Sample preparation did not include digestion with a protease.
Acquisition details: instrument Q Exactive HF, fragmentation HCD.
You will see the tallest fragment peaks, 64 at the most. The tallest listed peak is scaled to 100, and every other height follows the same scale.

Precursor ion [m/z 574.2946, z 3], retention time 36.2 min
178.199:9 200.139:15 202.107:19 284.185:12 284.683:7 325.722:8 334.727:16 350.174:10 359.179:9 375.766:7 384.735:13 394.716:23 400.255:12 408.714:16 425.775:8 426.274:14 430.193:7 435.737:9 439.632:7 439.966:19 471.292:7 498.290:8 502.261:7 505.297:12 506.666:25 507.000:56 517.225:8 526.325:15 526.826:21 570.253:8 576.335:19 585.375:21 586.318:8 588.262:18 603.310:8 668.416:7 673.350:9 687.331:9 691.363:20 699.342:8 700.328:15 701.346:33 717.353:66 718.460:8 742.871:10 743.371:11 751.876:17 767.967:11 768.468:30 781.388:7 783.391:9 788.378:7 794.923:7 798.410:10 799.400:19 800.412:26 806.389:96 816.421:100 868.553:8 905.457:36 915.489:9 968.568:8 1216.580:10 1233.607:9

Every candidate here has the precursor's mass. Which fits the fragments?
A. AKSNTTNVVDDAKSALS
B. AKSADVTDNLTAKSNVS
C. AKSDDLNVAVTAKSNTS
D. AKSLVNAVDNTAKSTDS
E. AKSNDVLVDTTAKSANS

Best fit: A

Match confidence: confident
Peak assignments:
mz,ion
505.297,y_5
576.335,y_6
691.363,y_7
806.389,y_8
905.457,y_9
200.139,b_2
502.261,b_5
603.310,b_6
717.353,b_7
359.179,b_7++
816.421,b_8
408.714,b_8++
915.489,b_9
1216.580,b_12
751.876,b_15++
673.350,y_7-H2O
788.378,y_8-H2O
699.342,b_7-H2O
700.328,b_7-NH3
350.174,b_7-H2O++
798.410,b_8-H2O
799.400,b_8-NH3
742.871,b_15-H2O++
400.255,internal-KSAL
430.193,internal-DDAK
743.371,b_15-H2O++ M+1